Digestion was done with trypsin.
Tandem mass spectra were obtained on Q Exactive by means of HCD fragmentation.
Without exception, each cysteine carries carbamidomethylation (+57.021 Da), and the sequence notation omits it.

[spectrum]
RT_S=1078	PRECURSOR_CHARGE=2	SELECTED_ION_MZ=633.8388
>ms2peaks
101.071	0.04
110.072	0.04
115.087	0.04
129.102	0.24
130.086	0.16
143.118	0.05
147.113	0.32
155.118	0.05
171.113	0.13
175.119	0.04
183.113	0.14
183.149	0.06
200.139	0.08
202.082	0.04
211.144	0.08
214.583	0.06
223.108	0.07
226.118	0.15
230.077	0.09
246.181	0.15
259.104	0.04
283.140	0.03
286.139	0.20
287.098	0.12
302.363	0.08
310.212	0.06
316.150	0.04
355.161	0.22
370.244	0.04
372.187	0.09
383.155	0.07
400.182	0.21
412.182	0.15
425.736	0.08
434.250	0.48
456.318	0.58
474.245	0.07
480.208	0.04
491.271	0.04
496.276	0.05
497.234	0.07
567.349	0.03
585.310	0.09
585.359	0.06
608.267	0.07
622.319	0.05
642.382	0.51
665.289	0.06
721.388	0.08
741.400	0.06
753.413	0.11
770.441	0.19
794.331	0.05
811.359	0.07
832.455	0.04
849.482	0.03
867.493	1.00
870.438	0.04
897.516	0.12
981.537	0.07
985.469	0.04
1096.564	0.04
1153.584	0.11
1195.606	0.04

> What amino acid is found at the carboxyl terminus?
Lysine (K)

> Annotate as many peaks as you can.
101.071  imm. Q
129.102  y1-H2O
130.086  y1-NH3
143.118  a2
147.113  y1
171.113  b2
183.149  int PL-CO
202.082  int DN-CO
211.144  int PL
226.118  int PQ
230.077  int DN
246.181  y2
283.140  int PQG
286.139  b3
287.098  int GDN
310.212  int PLV
372.187  a4
383.155  b4-NH3
400.182  b4
412.182  int PQGE
425.736  y8-NH3²⁺
434.250  y8²⁺
456.318  y4
480.208  b5-NH3
491.271  y9²⁺
497.234  b5
567.349  y5-H2O
585.359  y5
608.267  b6-NH3
622.319  int PQGEPL
642.382  y6
665.289  b7-NH3
753.413  y7-NH3
770.441  y7
794.331  b8-NH3
811.359  b8
849.482  y8-H2O
867.493  y8
981.537  y9
1096.564  y10
1153.584  y11

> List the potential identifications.
LGDNPQGEPLVK
Reliability: almost certain, 99%

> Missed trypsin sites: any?
There are none.

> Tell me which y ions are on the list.
y1, y2, y4, y5, y6, y7, y8, y9, y10 and y11.

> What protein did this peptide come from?
CpxR (cpxR, Q7WTV5), residues 204 to 215.